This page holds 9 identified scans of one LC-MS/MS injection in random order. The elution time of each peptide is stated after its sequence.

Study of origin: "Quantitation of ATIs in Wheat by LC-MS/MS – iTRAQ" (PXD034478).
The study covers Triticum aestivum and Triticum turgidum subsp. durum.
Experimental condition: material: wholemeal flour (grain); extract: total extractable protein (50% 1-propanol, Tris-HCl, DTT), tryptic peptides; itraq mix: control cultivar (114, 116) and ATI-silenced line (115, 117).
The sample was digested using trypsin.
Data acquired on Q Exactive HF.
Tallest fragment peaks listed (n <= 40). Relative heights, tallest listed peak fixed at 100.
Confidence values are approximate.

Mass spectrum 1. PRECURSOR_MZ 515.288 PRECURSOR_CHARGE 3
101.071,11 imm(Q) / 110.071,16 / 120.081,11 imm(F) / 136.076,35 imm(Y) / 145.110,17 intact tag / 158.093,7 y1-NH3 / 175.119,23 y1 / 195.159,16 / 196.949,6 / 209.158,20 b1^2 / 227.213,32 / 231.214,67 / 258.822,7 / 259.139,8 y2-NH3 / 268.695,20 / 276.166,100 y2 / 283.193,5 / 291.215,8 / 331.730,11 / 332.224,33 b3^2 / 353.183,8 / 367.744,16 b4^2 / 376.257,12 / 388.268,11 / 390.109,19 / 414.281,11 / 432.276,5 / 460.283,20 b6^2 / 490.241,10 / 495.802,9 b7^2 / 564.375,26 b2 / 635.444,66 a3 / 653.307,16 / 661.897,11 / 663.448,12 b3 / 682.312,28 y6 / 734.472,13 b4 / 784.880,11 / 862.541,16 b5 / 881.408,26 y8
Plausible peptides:
  (+144.10)-K(+144.10)FVAQGAYDTR (very strong, 99%)
Retention time: 18.5 min

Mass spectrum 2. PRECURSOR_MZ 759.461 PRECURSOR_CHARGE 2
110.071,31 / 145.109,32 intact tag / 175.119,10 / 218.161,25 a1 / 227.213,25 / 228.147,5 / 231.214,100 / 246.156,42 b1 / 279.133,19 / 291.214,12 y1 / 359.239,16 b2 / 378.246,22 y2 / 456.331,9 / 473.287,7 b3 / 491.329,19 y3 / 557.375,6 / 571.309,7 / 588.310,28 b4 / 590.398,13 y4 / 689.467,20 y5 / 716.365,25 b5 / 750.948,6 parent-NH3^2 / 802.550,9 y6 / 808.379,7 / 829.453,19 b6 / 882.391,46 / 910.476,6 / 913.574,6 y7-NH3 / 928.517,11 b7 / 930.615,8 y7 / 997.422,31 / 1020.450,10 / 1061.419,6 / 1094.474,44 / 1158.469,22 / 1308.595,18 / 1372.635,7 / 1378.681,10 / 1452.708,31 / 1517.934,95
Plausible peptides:
  (+144.10)-TLNDQIVVLSK(+144.10) (very strong, 99%)
Retention time: 42.3 min

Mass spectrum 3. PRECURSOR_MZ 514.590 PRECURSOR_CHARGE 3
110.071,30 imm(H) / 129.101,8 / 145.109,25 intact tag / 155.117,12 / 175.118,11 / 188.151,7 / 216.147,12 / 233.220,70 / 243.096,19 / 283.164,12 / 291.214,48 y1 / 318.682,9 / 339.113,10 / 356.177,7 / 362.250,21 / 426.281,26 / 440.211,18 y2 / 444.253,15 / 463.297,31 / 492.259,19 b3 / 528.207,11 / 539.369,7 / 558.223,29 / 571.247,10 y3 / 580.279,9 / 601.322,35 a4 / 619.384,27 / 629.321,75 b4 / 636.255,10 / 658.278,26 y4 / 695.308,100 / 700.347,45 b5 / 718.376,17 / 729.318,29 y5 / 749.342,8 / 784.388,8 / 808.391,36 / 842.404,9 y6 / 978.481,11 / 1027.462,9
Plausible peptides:
  (+144.10)-M(+15.99)SLHALASMC(+45.99)K(+144.10) (very strong, 99%)
Retention time: 38.6 min

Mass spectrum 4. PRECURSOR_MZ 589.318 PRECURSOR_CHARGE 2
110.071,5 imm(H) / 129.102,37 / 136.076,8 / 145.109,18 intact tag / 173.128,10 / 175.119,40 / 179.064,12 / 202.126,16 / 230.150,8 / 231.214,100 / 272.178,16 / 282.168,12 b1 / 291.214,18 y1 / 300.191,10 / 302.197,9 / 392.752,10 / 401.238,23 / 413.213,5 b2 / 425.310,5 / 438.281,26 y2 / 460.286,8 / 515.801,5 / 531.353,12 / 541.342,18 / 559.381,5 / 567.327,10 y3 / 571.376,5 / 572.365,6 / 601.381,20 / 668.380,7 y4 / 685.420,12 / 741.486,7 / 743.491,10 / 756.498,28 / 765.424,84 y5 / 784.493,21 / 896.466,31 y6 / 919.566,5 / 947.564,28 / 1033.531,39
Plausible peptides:
  (+144.10)-HMPTEFK(+144.10) (very strong, 99%)
Retention time: 18.3 min

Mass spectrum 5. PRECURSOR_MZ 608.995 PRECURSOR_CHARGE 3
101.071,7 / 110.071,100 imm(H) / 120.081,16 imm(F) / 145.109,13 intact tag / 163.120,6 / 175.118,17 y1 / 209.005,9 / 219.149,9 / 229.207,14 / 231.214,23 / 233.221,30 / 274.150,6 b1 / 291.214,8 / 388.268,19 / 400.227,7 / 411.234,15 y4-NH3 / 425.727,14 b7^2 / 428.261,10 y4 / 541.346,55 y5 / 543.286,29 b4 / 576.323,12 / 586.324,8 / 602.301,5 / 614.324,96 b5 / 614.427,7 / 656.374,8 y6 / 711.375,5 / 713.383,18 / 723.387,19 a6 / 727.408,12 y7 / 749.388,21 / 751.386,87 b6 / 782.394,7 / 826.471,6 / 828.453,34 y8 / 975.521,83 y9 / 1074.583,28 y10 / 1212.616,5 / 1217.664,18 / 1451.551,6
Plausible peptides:
  (+144.10)-ETPAAHVFTADLPGVR (very strong, 99%)
Retention time: 42.1 min

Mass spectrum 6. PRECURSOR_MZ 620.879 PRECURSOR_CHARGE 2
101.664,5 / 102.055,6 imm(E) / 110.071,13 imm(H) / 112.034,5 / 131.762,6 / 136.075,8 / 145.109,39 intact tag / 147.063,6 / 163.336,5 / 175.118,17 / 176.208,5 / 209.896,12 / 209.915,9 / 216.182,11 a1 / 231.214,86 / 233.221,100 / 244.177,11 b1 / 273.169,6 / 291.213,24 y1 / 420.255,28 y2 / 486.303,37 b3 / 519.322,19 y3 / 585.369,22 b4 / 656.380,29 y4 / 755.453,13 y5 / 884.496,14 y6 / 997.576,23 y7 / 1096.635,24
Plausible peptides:
  (+144.10)-VLEVHVEK(+144.10) (very strong, 99%)
Retention time: 23.5 min

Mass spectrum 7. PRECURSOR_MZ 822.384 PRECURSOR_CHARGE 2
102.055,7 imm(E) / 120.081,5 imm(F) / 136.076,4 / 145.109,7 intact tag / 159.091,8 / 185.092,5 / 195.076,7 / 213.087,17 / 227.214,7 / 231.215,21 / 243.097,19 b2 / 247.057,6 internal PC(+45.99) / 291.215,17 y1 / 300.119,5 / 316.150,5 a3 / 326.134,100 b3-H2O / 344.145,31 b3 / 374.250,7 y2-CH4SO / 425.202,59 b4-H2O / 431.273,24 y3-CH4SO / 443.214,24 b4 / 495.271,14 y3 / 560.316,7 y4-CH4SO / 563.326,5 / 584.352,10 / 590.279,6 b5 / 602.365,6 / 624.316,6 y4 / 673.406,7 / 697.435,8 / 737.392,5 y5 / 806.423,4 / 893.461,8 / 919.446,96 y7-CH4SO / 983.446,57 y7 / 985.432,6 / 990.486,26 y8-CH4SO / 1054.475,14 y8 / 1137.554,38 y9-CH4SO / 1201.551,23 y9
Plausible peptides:
  (+42.01)-AETVFAPC(+45.99)LEGM(+15.99)K(+144.10) (very strong, 99%)
Retention time: 74.1 min

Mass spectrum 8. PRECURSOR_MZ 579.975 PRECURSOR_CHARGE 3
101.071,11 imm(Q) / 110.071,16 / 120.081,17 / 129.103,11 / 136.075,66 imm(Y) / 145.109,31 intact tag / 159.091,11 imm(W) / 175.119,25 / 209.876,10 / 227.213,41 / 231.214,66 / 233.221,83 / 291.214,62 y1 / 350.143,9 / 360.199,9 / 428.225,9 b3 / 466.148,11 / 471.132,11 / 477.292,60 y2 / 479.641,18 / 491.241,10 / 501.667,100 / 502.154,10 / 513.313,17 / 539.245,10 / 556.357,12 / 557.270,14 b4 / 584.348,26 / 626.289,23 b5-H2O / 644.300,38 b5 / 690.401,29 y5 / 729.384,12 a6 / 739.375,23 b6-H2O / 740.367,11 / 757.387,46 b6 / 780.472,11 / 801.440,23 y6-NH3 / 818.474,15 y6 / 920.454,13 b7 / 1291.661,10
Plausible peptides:
  (+144.10)-GPEESLYQGGVWK(+144.10) (very strong, 99%)
Retention time: 41.4 min

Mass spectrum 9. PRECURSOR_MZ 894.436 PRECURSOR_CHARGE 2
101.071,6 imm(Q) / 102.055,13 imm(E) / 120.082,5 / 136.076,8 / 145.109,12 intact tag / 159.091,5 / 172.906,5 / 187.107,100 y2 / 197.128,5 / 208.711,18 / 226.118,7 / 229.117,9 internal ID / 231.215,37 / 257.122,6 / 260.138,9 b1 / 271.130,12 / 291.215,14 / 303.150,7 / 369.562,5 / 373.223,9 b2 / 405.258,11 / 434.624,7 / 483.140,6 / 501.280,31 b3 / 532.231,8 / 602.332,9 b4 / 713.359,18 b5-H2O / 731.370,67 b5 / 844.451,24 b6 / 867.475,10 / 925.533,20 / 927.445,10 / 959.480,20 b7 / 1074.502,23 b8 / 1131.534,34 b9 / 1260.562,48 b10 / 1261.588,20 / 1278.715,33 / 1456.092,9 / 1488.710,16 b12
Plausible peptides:
  (+144.10)-DLQTEIDDGEVEIPA (very strong, 99%)
Retention time: 65.1 min